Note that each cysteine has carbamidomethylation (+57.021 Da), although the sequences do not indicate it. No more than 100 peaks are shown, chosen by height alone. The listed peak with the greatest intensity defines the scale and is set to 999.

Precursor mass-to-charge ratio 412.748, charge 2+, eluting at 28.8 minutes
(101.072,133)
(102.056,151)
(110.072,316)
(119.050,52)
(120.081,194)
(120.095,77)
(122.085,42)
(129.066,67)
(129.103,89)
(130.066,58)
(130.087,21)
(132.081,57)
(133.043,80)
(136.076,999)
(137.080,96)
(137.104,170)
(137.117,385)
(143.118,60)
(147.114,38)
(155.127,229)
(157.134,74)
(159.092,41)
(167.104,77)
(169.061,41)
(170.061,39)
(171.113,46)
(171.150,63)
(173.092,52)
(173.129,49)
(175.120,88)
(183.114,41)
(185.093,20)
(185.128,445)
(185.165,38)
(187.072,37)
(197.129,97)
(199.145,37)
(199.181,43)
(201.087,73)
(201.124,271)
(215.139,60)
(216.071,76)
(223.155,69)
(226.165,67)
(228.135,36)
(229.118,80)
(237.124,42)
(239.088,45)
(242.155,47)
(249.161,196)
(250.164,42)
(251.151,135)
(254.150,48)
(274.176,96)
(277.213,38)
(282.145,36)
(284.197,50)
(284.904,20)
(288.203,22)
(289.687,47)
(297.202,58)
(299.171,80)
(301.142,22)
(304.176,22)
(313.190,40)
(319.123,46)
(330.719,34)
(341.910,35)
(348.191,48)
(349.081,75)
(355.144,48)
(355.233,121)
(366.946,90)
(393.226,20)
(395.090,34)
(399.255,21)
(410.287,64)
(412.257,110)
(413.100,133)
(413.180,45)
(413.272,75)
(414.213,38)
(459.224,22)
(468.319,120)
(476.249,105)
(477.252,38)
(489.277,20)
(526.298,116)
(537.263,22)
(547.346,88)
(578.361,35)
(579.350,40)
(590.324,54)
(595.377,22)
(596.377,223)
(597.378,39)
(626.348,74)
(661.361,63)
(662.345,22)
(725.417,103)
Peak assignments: {"185.128": "y1", "284.197": "y2", "355.233": "y3", "468.319": "y4", "596.377": "y5", "725.417": "y6", "229.118": "b2", "579.350": "y5-17", "201.124": "a2", "101.072": "Imm-Q", "102.056": "Imm-E", "597.378": "y5 iso1"}
Peptide candidates: {"VEQLAVR(+10.01)": "99%"}
Modified residues: a heavy SILAC label on R7; Theoretical neutral mass: 823.4791 Da; Intensity explained: 20%; Cleavages seen: 6 of 6; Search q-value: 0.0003; Source protein: E3 SUMO-protein ligase RanBP2 (RANBP2, P49792); Protein positions: 3017-3023; Stretches of unproven order: none

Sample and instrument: Sample details: organism: Homo sapiens; hepatitis C virus; strain: Huh7.5; material: cell lysate streptavidin pull-down; extract: biotinylated proteins, streptavidin enrichment, in-gel trypsin digest. The protease used was trypsin. MS instrument: Q Exactive | fragmentation: HCD.